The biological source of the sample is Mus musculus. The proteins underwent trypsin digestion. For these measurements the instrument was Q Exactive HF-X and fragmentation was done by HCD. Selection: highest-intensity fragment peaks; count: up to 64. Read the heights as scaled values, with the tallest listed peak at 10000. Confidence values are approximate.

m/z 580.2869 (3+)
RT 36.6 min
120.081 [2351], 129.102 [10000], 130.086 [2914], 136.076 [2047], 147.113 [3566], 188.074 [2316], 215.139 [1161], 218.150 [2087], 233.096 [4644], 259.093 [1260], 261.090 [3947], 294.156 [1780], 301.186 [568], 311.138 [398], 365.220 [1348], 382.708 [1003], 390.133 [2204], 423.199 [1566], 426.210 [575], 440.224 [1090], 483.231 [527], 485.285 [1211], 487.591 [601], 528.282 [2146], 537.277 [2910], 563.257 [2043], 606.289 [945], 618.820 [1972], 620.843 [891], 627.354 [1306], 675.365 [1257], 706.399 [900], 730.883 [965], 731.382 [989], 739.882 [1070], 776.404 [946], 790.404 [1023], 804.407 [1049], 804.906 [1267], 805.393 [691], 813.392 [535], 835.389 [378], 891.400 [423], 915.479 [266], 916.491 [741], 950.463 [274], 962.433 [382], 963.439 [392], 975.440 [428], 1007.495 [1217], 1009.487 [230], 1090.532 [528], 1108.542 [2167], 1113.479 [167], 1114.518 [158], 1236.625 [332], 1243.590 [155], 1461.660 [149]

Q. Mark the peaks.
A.
ion	m/z
y1	147.113
y2	218.150
y3	365.220
y4	528.282
y5	627.354
y6^2	382.708
y8	950.463
y9	1007.495
y10	1108.542
y11	1236.625
y11^2	618.820
y12^2	675.365
y13^2	739.882
y14^2	804.407
b2	261.090
b3	390.133
b9	975.440
b11^2	606.289
y1-H2O	129.102
y1-NH3	130.086
y10-H2O	1090.532
y13-H2O^2	730.883
a2	233.096
internal EE	259.093
internal YF	311.138
internal GEHV	423.199
imm. F	120.081
imm. Y	136.076
y13-H2O^2 M+1	731.382
y14^2 M+1	804.906

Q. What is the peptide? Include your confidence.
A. MEELKTGGEHVYFAK [99%]

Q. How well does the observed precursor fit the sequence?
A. Against the calculated m/z of 580.2871, the error is -0.4 ppm.

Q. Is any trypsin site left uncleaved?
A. Missed after K5; count 1.

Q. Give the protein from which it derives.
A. THO complex subunit 1 (Thoc1, Q8R3N6), residues 286 to 300.

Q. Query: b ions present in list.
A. b2, b3, b9 and b11.